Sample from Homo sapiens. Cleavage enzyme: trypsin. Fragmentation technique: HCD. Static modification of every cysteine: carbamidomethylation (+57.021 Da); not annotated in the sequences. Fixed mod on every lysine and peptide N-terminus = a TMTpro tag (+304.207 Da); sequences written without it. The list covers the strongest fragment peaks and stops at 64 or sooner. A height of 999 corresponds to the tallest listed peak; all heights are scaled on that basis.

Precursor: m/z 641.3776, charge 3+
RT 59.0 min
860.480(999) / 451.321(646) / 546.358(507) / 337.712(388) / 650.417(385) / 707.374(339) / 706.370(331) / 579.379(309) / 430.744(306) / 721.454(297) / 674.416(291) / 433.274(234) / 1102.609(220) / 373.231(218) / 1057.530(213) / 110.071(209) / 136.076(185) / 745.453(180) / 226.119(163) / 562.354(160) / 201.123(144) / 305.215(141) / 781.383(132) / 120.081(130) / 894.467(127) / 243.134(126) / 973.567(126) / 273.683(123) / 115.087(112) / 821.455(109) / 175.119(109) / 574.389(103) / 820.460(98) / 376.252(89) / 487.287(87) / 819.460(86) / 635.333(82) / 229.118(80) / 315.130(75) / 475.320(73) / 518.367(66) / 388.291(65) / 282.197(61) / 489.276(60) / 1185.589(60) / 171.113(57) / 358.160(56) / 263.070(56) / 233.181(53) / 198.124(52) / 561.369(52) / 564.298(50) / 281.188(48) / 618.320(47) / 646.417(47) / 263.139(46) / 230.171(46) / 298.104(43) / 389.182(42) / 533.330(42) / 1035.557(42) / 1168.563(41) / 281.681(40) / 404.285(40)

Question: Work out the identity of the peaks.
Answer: 451.321: y1 +K; 579.379: y2 +Q; 650.417: y3 +A; 721.454: y4 +A; 376.252: b1 +A; 433.274: b2 +G; 546.358: b3 +L; 674.416: b4 +Q; 745.453: b5 +A; 860.480: b6 +D; 973.567: b7 +L; 1102.609: b8 +E; 561.369: y2-H2O; 562.354: y2-NH3; 281.681: y2-NH3(2+); 518.367: a3; 171.113: internal GL; 201.123: internal DL-CO; 229.118: internal DL; 243.134: internal LE; 315.130: internal QAD; 358.160: internal DLE; 305.215: intact tag

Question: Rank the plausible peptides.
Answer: AGLQADLEVAAQK
Assignment confidence: very high, 99%
Lower-ranked matches: none